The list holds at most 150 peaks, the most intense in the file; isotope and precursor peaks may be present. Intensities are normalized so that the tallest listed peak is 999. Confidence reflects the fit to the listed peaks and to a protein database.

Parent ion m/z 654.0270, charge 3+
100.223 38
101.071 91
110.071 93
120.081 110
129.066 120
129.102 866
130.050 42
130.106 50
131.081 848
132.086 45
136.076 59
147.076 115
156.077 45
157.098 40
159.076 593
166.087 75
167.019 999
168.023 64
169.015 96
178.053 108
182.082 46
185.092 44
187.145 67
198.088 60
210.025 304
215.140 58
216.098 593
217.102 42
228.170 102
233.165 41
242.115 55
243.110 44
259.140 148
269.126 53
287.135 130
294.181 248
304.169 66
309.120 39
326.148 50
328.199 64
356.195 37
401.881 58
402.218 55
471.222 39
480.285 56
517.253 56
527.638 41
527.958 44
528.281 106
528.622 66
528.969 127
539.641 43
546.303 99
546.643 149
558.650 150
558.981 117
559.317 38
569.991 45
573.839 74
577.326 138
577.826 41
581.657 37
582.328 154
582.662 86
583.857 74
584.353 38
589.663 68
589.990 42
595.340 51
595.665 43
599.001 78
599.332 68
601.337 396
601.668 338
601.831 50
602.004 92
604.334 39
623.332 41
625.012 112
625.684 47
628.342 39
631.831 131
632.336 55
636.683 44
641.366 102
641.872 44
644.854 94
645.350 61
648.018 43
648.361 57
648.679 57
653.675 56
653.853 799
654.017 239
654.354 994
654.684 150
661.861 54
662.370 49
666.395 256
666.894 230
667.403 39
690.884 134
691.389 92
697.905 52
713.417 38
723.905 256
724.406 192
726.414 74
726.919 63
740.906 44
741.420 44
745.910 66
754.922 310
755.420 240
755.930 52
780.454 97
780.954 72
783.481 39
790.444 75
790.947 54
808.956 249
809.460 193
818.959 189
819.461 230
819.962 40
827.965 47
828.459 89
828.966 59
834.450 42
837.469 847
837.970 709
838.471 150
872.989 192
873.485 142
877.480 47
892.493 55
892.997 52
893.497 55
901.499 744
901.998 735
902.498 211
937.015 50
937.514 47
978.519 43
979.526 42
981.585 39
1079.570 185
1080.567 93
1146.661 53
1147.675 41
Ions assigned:
101.071  internal AG-CO
120.081  imm F
129.066  internal AG
131.081  a_2
132.086  a_2 isotope
157.098  internal SP-CO
159.076  b_2
166.087  y_1
185.092  internal SP
198.088  b_3-H2O
216.098  b_3
217.102  b_3 isotope
228.170  internal VK
243.110  internal GAGG
259.140  a_4
269.126  b_4-H2O
287.135  b_4
294.181  y_2
326.148  b_5-H2O
480.285  y_4
573.839  y_10++
582.328  y_17+++
582.662  y_17+++ isotope
601.337  y_18+++
601.668  y_18+++ isotope
602.004  y_18+++ 2nd isotope
625.012  y_19+++
648.018  p-H2O+++
666.395  y_12++
666.894  y_12++ isotope
723.905  y_13++
724.406  y_13++ isotope
780.454  y_14++
780.954  y_14++ isotope
808.956  y_15++
809.460  y_15++ isotope
828.459  y_16-H2O++
828.966  y_16-H2O++ isotope
837.469  y_16++
837.970  y_16++ isotope
838.471  y_16++ 2nd isotope
872.989  y_17++
873.485  y_17++ isotope
892.493  y_18-H2O++
892.997  y_18-H2O++ isotope
893.497  y_18-H2O++ 2nd isotope
901.499  y_18++
901.998  y_18++ isotope
902.498  y_18++ 2nd isotope
937.015  y_19++
937.514  y_19++ isotope
1146.661  y_10
Sequences that fit:
  SAGAGGIDGKPRTSPKSVKF - secure, 99%
Modifications: none
Theoretical neutral mass: 1959.0538 Da
Mass error: +2.8 ppm
Intensity explained: 49%
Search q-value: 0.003
Protein's organism: Homo sapiens
Measured neutral mass: 1959.059 Da
Cleavage: one end was not made by the enzyme
Order taken from the database: G9-K10, P11-K16, S17-V18

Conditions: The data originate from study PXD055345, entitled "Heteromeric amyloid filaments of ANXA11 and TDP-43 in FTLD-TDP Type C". Species of origin: Homo sapiens. Recorded for this sample: material: prefrontal cortex, sarkosyl-insoluble filament extract; clinical group: FTLD-TDP type C; extract: sarkosyl-insoluble, chymotrypsin digest; fraction: 2. Digest: chymotrypsin. For these measurements the instrument was Q Exactive Plus and fragmentation was done by HCD.